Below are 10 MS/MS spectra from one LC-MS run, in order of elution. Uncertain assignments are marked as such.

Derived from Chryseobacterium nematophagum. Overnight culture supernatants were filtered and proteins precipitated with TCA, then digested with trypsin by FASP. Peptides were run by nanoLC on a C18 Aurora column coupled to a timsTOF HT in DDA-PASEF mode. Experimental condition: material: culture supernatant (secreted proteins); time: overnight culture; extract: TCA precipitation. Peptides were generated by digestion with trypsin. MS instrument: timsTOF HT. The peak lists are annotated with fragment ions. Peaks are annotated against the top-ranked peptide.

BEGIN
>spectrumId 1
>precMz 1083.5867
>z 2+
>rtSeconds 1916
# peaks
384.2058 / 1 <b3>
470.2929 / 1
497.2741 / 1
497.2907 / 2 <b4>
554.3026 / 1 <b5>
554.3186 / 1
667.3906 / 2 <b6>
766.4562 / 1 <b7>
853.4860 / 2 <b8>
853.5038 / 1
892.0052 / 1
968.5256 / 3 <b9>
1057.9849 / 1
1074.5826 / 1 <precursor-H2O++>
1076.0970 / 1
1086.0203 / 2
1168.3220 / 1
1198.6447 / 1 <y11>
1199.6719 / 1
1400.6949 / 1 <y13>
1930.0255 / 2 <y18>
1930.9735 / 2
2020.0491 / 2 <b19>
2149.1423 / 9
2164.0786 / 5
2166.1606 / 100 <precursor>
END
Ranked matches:
* VHFIGLVSN(+0.98)GGVHSHINHLK	strong, 90%
Modified residues: deamidation on N9
Explained intensity: 81%
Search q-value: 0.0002
Organism: Chryseobacterium nematophagum
Stretches of unproven order: V1-H2, G10-L19

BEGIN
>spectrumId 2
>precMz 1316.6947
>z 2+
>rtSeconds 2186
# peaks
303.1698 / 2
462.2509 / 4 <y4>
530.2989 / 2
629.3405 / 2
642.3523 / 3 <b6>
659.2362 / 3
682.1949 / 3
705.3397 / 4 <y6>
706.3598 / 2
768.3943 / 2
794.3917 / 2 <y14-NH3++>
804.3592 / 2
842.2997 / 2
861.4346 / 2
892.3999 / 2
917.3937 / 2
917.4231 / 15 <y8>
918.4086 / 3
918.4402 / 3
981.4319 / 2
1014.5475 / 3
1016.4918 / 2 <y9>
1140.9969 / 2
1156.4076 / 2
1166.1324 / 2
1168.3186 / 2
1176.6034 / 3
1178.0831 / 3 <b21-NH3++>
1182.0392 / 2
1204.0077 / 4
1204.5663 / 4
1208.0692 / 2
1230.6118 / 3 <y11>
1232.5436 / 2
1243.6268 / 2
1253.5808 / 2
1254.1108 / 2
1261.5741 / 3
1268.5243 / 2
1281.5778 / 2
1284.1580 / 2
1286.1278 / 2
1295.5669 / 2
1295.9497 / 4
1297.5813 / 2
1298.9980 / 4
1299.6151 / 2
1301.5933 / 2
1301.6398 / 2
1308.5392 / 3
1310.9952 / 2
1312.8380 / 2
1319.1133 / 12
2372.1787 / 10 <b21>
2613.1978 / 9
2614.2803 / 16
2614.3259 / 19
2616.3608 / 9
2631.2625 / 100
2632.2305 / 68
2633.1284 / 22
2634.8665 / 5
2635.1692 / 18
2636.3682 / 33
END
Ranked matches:
* LKNNATKQEQVFTLVPDNESDLK as its M+1 isotope	moderate, 80%
* none of these	very weak, 20%

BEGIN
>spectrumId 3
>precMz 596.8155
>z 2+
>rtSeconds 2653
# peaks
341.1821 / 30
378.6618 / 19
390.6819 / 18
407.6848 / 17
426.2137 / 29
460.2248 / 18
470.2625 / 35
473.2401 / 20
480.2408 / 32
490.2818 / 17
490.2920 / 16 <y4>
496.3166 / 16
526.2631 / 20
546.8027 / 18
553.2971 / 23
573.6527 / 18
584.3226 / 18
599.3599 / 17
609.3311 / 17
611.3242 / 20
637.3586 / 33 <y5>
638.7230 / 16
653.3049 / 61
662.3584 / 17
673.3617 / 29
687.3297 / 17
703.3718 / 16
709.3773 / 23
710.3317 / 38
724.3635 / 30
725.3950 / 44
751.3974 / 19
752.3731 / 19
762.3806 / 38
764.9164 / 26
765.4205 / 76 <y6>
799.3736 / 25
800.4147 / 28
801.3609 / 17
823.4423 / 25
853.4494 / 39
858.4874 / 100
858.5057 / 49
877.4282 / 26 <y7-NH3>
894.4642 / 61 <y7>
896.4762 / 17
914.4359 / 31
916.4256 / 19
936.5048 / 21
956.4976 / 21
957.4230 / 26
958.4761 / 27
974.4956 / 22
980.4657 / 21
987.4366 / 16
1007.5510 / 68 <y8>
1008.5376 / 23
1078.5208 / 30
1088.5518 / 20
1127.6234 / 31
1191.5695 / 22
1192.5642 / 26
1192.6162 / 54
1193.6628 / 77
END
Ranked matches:
* NALQ(+0.98)QFLTEK	very strong, 98%
Modified residues: deamidation on Q4
Explained intensity: 15%
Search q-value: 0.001
Stretches of unproven order: N1-A2, L7-K10

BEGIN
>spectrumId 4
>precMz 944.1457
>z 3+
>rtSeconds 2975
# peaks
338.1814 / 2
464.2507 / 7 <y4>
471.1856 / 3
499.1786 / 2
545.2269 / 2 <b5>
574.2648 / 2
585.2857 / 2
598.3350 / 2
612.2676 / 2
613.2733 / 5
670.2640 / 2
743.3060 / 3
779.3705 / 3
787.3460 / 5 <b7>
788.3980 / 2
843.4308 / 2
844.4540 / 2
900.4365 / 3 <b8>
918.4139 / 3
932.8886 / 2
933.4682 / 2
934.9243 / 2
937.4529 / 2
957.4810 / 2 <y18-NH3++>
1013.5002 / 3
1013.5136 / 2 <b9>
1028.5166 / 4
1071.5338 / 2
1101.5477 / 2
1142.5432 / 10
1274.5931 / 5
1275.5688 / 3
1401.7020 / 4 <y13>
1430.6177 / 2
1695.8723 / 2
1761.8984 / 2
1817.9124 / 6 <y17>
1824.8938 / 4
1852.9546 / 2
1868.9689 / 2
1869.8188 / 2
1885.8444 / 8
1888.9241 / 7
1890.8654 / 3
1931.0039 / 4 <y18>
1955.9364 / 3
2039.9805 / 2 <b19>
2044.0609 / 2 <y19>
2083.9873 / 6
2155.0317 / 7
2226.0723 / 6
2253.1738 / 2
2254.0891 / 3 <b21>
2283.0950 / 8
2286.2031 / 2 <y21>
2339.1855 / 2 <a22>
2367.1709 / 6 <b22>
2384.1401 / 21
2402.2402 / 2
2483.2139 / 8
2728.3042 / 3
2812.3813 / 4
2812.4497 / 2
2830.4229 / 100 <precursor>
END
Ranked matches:
* N(+0.98)GEKDELILGPYVGAETDHTIIPYGK	moderate, 80%
* none of these	very weak, 20%

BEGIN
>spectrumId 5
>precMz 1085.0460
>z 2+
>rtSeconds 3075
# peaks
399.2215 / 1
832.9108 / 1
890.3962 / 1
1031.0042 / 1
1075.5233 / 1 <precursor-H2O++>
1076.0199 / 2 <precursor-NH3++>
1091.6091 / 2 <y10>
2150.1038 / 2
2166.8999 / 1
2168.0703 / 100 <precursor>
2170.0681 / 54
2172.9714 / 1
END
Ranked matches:
* GPSGFLMSNGEPSGIYNIVTK as its M+1 isotope	weak, 45%
* none of these	weak, 55%

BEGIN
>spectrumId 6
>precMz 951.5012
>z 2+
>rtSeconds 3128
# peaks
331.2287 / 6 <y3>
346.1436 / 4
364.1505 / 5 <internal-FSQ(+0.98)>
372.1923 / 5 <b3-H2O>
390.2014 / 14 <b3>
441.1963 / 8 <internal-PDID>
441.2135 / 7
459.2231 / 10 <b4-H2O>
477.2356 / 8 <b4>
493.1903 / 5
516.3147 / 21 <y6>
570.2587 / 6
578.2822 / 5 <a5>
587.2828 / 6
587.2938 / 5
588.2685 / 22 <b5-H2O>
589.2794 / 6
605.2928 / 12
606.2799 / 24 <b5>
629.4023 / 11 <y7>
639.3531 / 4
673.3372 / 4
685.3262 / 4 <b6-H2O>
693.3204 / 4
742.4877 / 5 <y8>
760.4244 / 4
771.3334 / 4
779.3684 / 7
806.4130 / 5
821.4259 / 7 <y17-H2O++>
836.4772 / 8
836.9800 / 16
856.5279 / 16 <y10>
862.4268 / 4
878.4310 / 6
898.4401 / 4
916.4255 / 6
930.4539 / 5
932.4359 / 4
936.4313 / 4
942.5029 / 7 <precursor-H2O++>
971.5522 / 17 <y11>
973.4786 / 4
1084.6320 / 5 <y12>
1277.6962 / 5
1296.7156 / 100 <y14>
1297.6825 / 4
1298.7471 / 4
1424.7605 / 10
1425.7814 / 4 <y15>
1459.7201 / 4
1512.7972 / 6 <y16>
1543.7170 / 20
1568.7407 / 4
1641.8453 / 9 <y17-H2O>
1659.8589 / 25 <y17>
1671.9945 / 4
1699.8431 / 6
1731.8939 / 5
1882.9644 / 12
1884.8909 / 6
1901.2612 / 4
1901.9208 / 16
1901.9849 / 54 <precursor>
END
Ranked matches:
* EIFSQ(+0.98)PDIDGGLIGGAALK	moderate, 65%
* EIFSQPDIDGGLIGGAALK as its M+1 isotope	very weak, 35%
Deamidation and a 13C precursor both add about 1 Da.
Organism: Chryseobacterium nematophagum

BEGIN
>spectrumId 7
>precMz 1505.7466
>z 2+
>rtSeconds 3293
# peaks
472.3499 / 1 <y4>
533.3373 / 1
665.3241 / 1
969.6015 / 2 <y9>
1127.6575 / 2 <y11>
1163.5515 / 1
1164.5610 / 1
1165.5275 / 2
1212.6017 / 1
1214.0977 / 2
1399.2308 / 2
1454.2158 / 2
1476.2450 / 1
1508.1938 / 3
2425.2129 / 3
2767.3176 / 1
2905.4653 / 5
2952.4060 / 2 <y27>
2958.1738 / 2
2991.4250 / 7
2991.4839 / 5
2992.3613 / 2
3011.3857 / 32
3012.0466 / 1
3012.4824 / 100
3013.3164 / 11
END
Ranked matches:
* GFNIGDTNTC(+57.02)VTPVM(+15.99)MQGTPVEATLLVK as its M+1 isotope	very weak, 30%
* GFNIGDTNTC(+57.02)VTPVMM(+15.99)QGTPVEATLLVK as its M+1 isotope	very weak, 25%
* none of these	weak, 45%
Positional isomers that this scan does not fully resolve.

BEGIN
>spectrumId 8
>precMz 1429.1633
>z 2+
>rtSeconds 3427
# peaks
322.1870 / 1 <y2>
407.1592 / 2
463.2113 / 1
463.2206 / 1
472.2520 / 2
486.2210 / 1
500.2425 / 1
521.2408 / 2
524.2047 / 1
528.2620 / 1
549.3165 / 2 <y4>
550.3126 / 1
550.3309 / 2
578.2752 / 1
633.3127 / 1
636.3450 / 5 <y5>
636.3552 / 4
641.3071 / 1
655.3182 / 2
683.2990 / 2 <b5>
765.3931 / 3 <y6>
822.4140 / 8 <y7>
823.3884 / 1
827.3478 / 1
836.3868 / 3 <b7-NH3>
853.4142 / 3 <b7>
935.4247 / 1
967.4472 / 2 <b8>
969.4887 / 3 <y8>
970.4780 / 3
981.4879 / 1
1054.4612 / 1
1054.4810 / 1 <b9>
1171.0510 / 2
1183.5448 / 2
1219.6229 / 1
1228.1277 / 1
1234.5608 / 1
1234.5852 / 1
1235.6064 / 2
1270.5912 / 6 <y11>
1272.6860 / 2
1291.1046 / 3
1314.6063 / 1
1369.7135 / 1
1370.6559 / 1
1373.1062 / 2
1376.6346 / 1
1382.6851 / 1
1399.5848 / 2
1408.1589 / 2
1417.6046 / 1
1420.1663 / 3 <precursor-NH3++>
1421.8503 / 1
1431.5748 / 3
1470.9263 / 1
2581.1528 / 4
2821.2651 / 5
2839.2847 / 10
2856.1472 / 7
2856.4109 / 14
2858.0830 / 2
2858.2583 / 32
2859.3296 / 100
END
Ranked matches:
* LYNEYGLNSQSSMVSDVFGESINFR as its M+1 isotope	weak, 45%
* LYNEYGLNSQ(+0.98)SSMVSDVFGESINFR	weak, 40%
* none of these	very weak, 15%
Deamidation and a 13C precursor both add about 1 Da.

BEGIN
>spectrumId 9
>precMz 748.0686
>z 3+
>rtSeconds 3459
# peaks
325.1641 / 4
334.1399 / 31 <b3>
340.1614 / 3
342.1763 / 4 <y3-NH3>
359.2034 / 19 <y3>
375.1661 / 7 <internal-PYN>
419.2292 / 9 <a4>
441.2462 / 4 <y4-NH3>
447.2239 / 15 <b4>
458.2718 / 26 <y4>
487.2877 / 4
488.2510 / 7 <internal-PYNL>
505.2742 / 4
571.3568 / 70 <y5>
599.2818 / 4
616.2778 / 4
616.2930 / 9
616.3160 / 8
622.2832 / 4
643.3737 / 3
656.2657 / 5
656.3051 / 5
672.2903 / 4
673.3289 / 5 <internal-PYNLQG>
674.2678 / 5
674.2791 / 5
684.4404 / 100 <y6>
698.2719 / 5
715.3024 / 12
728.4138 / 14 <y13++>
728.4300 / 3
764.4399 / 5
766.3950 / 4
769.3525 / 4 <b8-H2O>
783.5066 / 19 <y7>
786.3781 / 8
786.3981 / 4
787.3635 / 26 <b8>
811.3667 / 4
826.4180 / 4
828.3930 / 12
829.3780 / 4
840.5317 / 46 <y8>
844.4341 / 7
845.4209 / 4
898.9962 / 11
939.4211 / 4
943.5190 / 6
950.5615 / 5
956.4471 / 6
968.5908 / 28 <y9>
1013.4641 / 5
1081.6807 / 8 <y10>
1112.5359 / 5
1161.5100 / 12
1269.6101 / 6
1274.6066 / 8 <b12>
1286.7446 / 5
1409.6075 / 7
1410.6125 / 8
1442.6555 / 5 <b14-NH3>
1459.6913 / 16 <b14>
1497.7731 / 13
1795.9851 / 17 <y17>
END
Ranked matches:
* AFDLPN(+0.98)GAPYNLQGVIIVPSR	strong, 90%
Modified residues: deamidation on N6
Explained intensity: 67%
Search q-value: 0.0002
Organism: Chryseobacterium nematophagum
Stretches of unproven order: A1-D3, P5-A8, P9-N11, P19-R21

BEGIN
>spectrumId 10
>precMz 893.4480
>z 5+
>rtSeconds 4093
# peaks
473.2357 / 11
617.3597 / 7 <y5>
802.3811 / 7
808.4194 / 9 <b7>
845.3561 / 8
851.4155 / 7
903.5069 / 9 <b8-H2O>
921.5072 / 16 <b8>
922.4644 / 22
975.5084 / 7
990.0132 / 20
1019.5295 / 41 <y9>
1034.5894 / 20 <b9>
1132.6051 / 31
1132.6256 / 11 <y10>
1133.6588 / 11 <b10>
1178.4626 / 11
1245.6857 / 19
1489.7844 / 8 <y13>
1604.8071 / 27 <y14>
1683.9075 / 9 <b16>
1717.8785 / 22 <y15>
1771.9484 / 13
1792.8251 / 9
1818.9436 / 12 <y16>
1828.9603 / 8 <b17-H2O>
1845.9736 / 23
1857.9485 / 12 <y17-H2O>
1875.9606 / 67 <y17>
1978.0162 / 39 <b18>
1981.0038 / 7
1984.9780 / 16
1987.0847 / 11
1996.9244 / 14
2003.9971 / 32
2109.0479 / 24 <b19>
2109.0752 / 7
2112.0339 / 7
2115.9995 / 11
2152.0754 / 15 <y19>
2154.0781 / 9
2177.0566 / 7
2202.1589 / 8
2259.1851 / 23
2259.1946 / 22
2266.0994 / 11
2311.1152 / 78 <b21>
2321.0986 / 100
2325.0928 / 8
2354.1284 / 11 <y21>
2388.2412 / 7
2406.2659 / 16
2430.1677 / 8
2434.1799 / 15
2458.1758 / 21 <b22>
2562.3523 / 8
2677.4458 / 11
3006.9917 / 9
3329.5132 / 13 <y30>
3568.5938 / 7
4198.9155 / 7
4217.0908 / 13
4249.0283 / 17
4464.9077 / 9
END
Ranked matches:
* LVEESHLLIVPATHGSYMMSDFEGTIDEDLIDSTVNEVKK as its M+1 isotope	strong, 90%
Modified residues: none
Explained intensity: 45%
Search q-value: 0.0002
Organism: Chryseobacterium nematophagum
Stretches of unproven order: L1-L7, P11-S16, Y17-M18, S20-D21, E28-L30, D32-V35, N36-K40